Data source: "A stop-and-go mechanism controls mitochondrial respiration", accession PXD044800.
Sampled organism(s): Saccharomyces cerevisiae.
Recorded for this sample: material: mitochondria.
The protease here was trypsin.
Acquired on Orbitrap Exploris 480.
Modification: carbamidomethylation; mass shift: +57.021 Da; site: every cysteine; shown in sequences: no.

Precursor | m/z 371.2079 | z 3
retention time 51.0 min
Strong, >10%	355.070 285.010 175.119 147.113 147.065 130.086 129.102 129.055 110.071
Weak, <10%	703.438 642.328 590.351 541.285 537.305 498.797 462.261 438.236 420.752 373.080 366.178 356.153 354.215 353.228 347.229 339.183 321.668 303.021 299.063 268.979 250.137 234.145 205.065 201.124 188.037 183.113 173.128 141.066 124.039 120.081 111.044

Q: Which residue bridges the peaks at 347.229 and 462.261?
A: A gap of 115.032 fits aspartate (D), residue mass 115.027.

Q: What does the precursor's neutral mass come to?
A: Using (m/z − 1.00728) × 3, the mass is 1110.602 Da.

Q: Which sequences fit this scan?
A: DGVHIKDLSK
Chance of being right: 99%

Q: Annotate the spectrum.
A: {"129.102": "y1-H2O", "147.113": "y1", "130.086": "y1-NH3", "110.071": "Imm-H", "420.752": "y7^2+", "462.261": "y4", "234.145": "y2", "590.351": "y5", "703.438": "y6", "347.229": "y3", "498.797": "y9^2+"}

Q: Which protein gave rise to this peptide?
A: Mitochondrial import inner membrane translocase subunit TIM50 (TIM50, Q02776), residues 272 to 281.

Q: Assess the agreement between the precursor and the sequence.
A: Referenced to the computed m/z of 371.2084, the error is -1.3 ppm.

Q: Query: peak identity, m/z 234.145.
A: Identity of m/z 234.145: y2 - the last 2 residues (SK), charge 1+.